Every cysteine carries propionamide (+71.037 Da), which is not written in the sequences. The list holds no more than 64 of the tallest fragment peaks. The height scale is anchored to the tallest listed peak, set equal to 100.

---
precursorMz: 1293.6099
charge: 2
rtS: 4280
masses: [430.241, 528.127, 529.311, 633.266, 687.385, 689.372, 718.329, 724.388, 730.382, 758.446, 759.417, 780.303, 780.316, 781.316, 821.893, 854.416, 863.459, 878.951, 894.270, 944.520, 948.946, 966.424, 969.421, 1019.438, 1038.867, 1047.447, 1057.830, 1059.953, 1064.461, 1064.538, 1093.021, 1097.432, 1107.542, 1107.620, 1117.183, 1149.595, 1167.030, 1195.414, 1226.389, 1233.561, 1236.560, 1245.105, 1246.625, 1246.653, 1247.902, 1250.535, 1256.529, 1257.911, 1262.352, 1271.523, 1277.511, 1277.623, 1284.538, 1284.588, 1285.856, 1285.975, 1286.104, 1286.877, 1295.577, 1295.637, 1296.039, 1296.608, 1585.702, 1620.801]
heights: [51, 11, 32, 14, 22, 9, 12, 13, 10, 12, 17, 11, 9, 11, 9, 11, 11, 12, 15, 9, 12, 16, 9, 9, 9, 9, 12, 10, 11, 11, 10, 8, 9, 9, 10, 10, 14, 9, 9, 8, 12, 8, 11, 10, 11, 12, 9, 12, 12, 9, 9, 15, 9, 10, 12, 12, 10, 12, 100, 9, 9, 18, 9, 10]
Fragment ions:
430.241,y4
529.311,y5 +V
687.385,y7 +SA
944.520,y10 +SVA
1246.625,y14
1620.801,y18
633.266,b6
780.303,b7 +M[+15.9949]
966.424,b9 +SV
1284.588,precursor-18^2+
Possible peptides:
  DSSLTEM[+15.9949]SVSSISSAGSSVASAVPSAR | highly likely, 90%
Mods: oxidation on M7 | Monoisotopic mass: 2585.2127 Da | Explained intensity: 22% | Protein's organism: Homo sapiens | Observed mass: 2585.205 Da | Order taken from the database: D1-E6, S8-V9, S10-S13, S14-S17, S18-A20, S21-A22, P24-R27

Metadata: The sample was obtained from Homo sapiens. Cortex homogenised, sarkosyl-insoluble fraction isolated by ultracentrifugation, FASP trypsin digestion with acrylamide alkylation, C18 desalting; nanoElute C18 90 min gradient on timsTOF Pro in DDA-PASEF mode. Sample details: material: cerebral cortex; clinical group: chronic traumatic encephalopathy; extract: sarkosyl-insoluble fraction. Protease: trypsin. Instrument for these spectra: timsTOF Pro.